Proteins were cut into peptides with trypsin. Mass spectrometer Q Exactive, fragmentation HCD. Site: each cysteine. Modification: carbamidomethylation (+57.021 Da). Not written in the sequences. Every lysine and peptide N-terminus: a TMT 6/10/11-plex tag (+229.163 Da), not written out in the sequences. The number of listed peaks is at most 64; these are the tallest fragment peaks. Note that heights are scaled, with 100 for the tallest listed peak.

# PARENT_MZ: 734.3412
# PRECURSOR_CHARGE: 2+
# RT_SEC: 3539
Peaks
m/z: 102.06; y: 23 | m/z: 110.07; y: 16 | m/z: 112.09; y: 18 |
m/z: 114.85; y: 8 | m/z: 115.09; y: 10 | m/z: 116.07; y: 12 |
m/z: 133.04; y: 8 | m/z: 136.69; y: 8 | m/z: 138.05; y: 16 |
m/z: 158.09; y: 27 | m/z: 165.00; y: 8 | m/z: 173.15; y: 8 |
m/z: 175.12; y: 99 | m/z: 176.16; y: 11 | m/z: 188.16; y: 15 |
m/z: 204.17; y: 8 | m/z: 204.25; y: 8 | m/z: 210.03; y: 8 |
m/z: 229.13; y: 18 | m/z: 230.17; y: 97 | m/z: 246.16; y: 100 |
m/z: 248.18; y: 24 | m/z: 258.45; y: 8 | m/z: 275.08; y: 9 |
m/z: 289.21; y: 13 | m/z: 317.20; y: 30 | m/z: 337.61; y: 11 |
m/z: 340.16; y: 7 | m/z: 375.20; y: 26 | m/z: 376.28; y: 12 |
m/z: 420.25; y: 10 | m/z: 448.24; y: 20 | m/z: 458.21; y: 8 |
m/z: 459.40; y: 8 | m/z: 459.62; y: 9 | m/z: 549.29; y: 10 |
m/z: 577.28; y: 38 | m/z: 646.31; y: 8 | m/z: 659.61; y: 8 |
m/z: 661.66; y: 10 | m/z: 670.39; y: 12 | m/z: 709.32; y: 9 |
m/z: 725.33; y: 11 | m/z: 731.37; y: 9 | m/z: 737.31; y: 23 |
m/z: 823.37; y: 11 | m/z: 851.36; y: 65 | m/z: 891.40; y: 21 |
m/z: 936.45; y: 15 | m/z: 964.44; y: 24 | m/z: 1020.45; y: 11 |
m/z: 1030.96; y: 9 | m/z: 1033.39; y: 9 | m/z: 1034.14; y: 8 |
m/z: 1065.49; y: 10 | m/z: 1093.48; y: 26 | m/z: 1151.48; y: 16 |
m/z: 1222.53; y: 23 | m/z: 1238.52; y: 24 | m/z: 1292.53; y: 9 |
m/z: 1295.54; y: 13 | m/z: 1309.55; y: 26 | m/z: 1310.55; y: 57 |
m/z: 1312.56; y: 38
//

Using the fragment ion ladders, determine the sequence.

Converting the precursor at m/z 734.3412 (2+) to neutral mass gives 1466.668 Da.

y series, C-terminal end first, starting from the mass of water plus a proton (19.018):
y1 175.12: +156.10 = R
y2 246.16: +71.04 = A
y3 375.20: +129.04 = E
y? 731.37: +356.17 = a stretch of undetermined residues
y? 891.40: +160.03 = C(+57.02)
y? 1020.45: +129.05 = E
y? 1151.48: +131.03 = M
Step from the last y ion to MH+: 316.20 = S with the terminal +229.16

b series from the N-terminal end, starting value H+ (1.007):
b1 317.20: +316.19 = S with the terminal +229.16
b2 448.24: +131.04 = M
b3 577.28: +129.04 = E
b4 737.31: +160.03 = C(+57.02)
b5 851.36: +114.05 = N
b6 964.44: +113.08 = L/I
b7 1093.48: +129.04 = E
b8 1222.53: +129.05 = E
From the last b ion to the whole peptide (MH+ - H2O): 227.13 = a gap consistent with A + R, or L/I + N, or Q + V

The matched peptide reads SMECNLEEAR and has a calculated mass of 1466.670 Da. The steps do not tell L from I, so the letters chosen there are not shown by the ladders.

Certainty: 99%
Assigned peaks:
- 102.06: immonium E
- 112.09: immonium R-17
- 133.04: immonium C(cam)
- 158.09: y1-17
- 175.12: y1
- 229.13: y2-17
- 230.17: cleaved tag
- 246.16: y2
- 275.08: int CN
- 289.21: a1
- 317.20: b1
- 375.20: y3
- 420.25: a2
- 448.24: b2
- 549.29: a3
- 577.28: b3
- 709.32: a4
- 725.33: precursor-18(2+)
- 731.37: y6
- 737.31: b4
- 823.37: a5
- 851.36: b5
- 891.40: y7
- 936.45: a6
- 964.44: b6
- 1020.45: y8
- 1065.49: a7
- 1093.48: b7
- 1151.48: y9
- 1222.53: b8